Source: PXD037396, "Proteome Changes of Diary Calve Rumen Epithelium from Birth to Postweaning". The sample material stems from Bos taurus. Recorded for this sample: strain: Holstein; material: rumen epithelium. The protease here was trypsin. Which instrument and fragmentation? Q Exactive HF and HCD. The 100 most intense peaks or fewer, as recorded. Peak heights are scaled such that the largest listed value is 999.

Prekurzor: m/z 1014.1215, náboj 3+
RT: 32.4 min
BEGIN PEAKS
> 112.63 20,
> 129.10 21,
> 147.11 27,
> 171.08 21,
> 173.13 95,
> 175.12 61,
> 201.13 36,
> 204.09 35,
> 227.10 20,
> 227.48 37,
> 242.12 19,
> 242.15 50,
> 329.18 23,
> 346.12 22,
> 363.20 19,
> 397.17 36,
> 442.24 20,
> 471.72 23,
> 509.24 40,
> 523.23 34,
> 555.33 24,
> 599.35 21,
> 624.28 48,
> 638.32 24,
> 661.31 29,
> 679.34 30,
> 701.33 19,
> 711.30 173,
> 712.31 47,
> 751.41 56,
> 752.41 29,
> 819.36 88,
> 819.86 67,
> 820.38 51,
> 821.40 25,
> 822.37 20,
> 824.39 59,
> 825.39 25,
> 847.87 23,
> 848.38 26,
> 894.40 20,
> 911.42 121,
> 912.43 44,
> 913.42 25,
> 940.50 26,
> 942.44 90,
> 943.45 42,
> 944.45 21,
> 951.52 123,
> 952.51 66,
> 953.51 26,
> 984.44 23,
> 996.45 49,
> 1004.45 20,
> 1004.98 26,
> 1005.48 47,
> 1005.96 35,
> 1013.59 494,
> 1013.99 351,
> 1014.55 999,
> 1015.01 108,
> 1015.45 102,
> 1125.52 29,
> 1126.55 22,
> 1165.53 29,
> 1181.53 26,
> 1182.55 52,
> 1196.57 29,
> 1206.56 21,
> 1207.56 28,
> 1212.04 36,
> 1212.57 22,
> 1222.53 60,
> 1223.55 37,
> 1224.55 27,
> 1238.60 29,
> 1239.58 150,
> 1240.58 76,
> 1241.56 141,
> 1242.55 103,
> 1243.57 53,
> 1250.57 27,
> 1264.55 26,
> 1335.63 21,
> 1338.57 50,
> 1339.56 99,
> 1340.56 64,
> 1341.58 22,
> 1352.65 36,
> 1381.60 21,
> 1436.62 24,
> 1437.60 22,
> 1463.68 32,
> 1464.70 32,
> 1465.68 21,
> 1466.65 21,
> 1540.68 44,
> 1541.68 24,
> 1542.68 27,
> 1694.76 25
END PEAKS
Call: LQSSSASYGGGFGGGSC[Carbamidomethyl]QLGGGR[Deamidated]SISTC[Carbamidomethyl]STR (90%)
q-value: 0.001
From protein: IF rod domain-containing protein (KRT13, A0A3Q1LJB2)
Protein positions: 5-35
Organism: Bos taurus
Order not shown by the fragments: L1-Q2, S4-S7, G9-Q18, G22-R23, S24-I25, S29-T30
Peak assignments:
y1: 175.12
y3: 363.20
y4: 523.23
y5: 624.28
y6: 711.30
y8: 911.42
y10: 1125.52
y11: 1182.55
y12: 1239.58
y13: 1352.65
b2: 242.15
b3: 329.18
b7: 661.31
b8: 824.39
b25^2: 1165.53
b28^2: 1339.56
y8-17: 894.40
y12-17: 1222.53
y13-17: 1335.63
y14-17: 1463.68
b13-18: 1181.53
b27-18^2: 1250.57
y6+i: 712.31
b8+i: 825.39
y8+i: 912.43
y12+i: 1240.58